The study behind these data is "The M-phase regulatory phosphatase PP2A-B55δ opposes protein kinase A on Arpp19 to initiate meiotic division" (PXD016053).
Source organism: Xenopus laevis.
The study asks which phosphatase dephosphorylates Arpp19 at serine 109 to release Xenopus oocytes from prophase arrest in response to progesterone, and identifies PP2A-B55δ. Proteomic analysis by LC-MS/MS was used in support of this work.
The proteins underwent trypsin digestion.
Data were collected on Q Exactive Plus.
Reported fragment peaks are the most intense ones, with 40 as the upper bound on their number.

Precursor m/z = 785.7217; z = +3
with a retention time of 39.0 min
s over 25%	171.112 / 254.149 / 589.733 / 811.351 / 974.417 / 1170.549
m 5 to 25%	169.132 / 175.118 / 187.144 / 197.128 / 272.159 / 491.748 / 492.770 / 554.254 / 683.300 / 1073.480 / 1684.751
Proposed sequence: VATIGTKPDSNTPVYQESYER
Confidence in the match: 0.99
Modified residues: none; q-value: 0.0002; Neutral mass: 2354.143 Da; Order taken from the database: V1-A2, I4-K7, P8-T12, S18-E20
Annotated peaks: 169.13 (PV-CO internal) | 171.11 (b2) | 175.12 (y1) | 197.13 (PV internal) | 254.15 (b3-H2O) | 272.16 (b3) | 554.25 (y4) | 683.30 (y5) | 811.35 (y6) | 974.42 (y7) | 1073.48 (y8) | 1170.55 (y9) | 1684.75 (y14)